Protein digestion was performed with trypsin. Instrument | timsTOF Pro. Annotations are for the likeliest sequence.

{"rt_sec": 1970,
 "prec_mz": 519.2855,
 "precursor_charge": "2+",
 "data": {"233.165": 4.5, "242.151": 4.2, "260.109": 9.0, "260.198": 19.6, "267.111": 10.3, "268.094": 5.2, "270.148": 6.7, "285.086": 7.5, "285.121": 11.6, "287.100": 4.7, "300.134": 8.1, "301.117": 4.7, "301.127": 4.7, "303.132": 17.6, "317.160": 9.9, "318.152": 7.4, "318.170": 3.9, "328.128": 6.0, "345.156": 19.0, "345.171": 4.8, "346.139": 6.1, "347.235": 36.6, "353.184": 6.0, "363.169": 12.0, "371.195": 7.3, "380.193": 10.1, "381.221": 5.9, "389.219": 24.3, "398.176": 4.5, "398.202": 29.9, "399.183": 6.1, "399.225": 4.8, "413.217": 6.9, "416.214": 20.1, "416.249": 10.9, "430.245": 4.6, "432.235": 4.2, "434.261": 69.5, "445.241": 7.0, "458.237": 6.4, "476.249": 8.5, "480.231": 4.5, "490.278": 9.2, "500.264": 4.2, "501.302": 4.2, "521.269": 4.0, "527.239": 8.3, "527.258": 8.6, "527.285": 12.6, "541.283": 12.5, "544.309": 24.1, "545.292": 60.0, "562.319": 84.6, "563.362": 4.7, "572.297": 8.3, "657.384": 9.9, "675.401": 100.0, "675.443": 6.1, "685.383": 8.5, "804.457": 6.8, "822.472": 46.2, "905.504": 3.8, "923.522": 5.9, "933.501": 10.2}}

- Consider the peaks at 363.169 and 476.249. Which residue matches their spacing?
  With a residue mass of 113.084, leucine or isoleucine (L/I) matches the gap of 113.080.

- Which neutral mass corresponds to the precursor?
  1036.556 Da, obtained as 2 × (m/z − 1.00728).

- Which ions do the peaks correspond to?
  260.20,y2
434.26,y4
562.32,y5
675.40,y6
822.47,y7
923.52,y8
363.17,b3
476.25,b4
416.25,y4-18
544.31,y5-18
545.29,y5-17
804.46,y7-18
905.50,y8-18
345.16,b3-18
346.14,b3-17
458.24,b4-18
242.15,internal IQ
285.12,internal QSS-18
303.13,internal QSS
389.22,internal FIQ
416.21,internal IQSS

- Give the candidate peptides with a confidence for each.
  NTFIQSSIK
Estimated probability: 99%
Alternatives: none in contention

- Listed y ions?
  y2, y4, y5, y6, y7 and y8.

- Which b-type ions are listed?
  b3 and b4.